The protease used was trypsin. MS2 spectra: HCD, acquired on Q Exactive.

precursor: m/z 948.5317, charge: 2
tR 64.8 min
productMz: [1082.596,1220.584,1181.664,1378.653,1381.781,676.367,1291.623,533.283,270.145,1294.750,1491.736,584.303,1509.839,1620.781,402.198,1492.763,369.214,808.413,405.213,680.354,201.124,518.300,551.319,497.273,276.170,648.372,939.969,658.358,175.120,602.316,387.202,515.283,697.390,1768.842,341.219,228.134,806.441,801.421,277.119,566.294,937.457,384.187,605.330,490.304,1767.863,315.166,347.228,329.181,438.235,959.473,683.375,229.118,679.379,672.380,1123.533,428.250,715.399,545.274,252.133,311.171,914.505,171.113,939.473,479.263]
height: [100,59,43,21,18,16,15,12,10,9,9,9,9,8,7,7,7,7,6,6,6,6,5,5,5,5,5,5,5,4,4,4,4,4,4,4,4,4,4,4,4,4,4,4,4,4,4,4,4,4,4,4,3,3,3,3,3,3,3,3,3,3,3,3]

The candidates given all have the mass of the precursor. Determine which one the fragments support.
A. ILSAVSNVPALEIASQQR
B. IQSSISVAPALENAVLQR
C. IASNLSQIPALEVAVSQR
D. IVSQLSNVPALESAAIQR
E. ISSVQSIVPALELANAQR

E - ISSVQSIVPALELANAQR. Per candidate, the matched b and y ions number 1 for A, 4 for B, 1 for C, 2 for D and 13 for E.

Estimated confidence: high, 99%
Interpreted peaks:
175.120  y1
201.124  b2
228.134  internal-VQ
270.145  b3-18
311.171  internal-QSI-18
315.166  internal-SVQ
329.181  internal-QSI
369.214  b4-18
402.198  internal-SSVQ
428.250  internal-VQSI
497.273  b5-18
515.283  b5
533.283  y10-17^2
584.303  b6-18
602.316  b6
672.380  y6
697.390  b7-18
715.399  b7
801.421  y7
914.505  y8
1082.596  y10
1181.664  y11
1294.750  y12
1381.781  y13
1509.839  y14